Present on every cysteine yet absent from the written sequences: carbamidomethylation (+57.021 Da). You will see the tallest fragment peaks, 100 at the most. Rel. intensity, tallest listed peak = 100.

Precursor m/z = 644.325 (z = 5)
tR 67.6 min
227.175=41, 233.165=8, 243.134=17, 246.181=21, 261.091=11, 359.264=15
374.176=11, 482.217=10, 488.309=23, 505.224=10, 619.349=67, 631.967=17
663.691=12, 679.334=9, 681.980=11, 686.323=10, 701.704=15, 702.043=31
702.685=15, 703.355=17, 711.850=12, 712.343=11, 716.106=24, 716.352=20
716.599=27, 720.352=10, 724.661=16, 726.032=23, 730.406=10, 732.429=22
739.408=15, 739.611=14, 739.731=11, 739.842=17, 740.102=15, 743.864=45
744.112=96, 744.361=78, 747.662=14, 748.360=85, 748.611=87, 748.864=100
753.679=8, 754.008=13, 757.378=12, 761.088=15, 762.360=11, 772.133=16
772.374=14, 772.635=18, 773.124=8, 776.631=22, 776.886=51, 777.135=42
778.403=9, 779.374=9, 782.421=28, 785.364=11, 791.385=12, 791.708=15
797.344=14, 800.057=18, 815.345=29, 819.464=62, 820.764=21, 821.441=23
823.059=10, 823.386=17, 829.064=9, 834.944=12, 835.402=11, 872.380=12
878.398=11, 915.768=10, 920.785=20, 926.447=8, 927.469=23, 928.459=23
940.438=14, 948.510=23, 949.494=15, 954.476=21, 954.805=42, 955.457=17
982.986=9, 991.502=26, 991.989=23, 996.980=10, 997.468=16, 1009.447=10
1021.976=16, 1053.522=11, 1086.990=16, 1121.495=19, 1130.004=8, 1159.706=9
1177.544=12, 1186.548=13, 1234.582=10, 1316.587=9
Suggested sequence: LLETTDRPDGHQNNLRSSAYESLMEIVK via the M+1 peak (90%)
Molecular formula: C136H222N40O48S
Intensity explained: 25%
Protein's organism: Homo sapiens
Measured neutral mass: 3216.589 Da (M+1 peak)
Residues the ladder does not order: T5-D9, G10-H11, N13-A19, V27-K28
Interpreted peaks: y2 +VK at 246.181; y3 +I at 359.264; y4 +E at 488.309; y5 +M at 619.349; y6 +L at 732.429; y7 +S at 819.464; y8 +E at 948.510; y16^2 at 927.469; y17^2 +Q at 991.502; y19^3 +GH at 726.032; y24^3 at 920.785; y25^3 +T at 954.476; y26^3 +E at 997.468; b2 +LL at 227.175; b19^2 at 1053.522; b19^3 at 702.685; b21^3 +YE at 800.057; b22^3 +S at 829.064; y17-NH3^2 at 982.986; b22-NH3^2 at 1234.582; int(LME) at 374.176; y25^3+i at 954.805

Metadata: The analysed material came from Homo sapiens. Conditions of this sample: strain: U2OS; treatment: hydroxyurea; time: 24 h; extract: His10-SUMO-2 conjugate purification (denaturing). Protease: trypsin. Dissociation method: HCD.